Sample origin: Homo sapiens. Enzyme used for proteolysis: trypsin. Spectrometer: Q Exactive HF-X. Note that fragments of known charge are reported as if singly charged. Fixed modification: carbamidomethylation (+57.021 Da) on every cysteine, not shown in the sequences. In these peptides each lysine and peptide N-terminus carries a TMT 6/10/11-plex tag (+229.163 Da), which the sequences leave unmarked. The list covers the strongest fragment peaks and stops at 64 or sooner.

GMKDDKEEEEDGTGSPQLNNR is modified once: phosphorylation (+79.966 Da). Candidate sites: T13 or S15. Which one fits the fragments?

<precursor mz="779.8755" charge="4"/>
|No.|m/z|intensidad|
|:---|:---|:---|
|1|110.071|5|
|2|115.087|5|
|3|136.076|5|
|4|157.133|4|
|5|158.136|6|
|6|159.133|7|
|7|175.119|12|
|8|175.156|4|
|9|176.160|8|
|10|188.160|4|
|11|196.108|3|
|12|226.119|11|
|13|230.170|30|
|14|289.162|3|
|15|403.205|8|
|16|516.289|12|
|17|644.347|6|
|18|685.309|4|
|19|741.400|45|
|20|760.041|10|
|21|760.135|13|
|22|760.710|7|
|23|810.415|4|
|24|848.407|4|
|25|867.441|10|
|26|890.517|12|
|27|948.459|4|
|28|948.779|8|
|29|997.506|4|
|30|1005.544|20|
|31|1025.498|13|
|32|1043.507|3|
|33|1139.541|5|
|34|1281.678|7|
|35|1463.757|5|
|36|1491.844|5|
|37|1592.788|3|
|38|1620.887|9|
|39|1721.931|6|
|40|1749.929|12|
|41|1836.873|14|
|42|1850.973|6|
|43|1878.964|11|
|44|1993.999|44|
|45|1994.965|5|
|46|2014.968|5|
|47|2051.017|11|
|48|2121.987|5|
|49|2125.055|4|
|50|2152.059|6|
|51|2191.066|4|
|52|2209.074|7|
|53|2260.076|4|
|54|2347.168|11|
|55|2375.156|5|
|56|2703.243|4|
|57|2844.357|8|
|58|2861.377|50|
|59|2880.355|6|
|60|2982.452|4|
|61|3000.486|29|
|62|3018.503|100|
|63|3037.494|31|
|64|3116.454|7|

The modification must be on S15, not on T13, to fit b13 at 2152.059 and b14 at 2209.074. It is on S15, making the peptide GMKDDKEEEEDGTGS(+79.97)PQLNNR.

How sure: very strong, 98%
Fragment assignments:
mz,ion
741.400,y6
1993.999,b11
230.170,whole tag
1005.544,b5
175.119,y1
1749.929,b9
516.289,y4
890.517,b4
2051.017,b12
1878.964,b10
867.441,y8-98
1620.887,b8
403.205,y3
2209.074,b14
644.347,y5
2152.059,b13
1850.973,a10
1721.931,a9
2375.156,b16-98
1491.844,b7
2191.066,b14-18
997.506,b11^2
810.415,y7-98
289.162,y2